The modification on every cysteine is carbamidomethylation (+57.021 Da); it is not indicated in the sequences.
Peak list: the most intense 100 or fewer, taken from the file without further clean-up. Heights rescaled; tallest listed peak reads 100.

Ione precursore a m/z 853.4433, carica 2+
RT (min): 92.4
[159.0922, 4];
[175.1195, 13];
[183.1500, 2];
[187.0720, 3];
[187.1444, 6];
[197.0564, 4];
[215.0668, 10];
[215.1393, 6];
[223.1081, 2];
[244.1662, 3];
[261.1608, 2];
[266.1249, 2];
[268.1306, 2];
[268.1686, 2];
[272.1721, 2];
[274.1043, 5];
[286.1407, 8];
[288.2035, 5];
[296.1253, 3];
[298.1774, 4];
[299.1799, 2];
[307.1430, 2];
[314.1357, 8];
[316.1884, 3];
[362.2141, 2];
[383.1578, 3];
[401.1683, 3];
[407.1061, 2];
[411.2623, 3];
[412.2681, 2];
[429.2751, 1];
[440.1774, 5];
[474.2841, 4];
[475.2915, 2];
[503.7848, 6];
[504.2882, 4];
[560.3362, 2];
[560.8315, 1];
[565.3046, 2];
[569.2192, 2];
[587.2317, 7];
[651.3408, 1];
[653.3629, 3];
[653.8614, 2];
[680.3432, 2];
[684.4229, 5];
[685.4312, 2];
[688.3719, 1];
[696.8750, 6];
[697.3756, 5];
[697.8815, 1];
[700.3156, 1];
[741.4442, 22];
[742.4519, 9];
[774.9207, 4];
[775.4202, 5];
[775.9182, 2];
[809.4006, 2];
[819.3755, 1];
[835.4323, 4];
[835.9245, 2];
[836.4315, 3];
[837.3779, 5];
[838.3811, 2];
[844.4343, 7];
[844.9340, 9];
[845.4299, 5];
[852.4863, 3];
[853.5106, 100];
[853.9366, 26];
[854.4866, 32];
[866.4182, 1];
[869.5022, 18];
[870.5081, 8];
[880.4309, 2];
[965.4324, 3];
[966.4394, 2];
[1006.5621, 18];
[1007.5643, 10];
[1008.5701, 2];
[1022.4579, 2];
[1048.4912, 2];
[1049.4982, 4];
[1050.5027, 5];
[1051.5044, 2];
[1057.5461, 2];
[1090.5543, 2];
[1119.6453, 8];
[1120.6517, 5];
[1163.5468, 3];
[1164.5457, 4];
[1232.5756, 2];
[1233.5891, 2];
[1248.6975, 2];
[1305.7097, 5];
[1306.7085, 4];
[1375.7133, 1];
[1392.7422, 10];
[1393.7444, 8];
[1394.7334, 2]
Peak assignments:
175.1195  y(1) +R
288.2035  y(2) +L
474.2841  y(3) +W
684.4229  y(5) +PL
741.4442  y(6) +G
869.5022  y(7) +Q
1006.5621  y(8) +H
503.7848  y(8)^2
1119.6453  y(9) +L
1248.6975  y(10) +E
1305.7097  y(11) +G
653.3629  y(11)^2
401.1683  b(4)
587.2317  b(6) +GE
700.3156  b(7) +L
837.3779  b(8) +H
965.4324  b(9) +Q
1022.4579  b(10) +G
383.1578  b(4)-H2O
440.1774  b(5)-H2O
569.2192  b(6)-H2O
844.4343  p-H2O^2
844.9340  p-NH3^2
187.0720  int. GE
266.1249  int. HQ
268.1686  int. GPL
159.0922  W immonium
475.2915  y(3) iso1
504.2882  y(8)^2 iso1
653.8614  y(11)^2 iso1
685.4312  y(5) iso1
742.4519  y(6) iso1
838.3811  b(8) iso1
845.4299  p-NH3^2 iso1
870.5081  y(7) iso1
966.4394  b(9) iso1
1007.5643  y(8) iso1
1008.5701  y(8) iso2
1120.6517  y(9) iso1
1306.7085  y(11) iso1
Top hit: [+27.9949]-DGVTGELHQGPLWLR
Confidence: 40%
Next best: DGVT[+27.9949]GELHQGPLWLR - 10%; another sequence or form - 50%
Observed mass: 1704.872 Da

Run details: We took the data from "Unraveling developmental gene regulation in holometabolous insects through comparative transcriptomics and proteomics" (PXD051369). This one is from Bombyx mori. Sample conditions: material: whole animal; time: pupa, day 3 post-pupation; stage: pupa. Proteins were subjected to digestion with trypsin. Which instrument and fragmentation? Orbitrap Exploris 480 and HCD.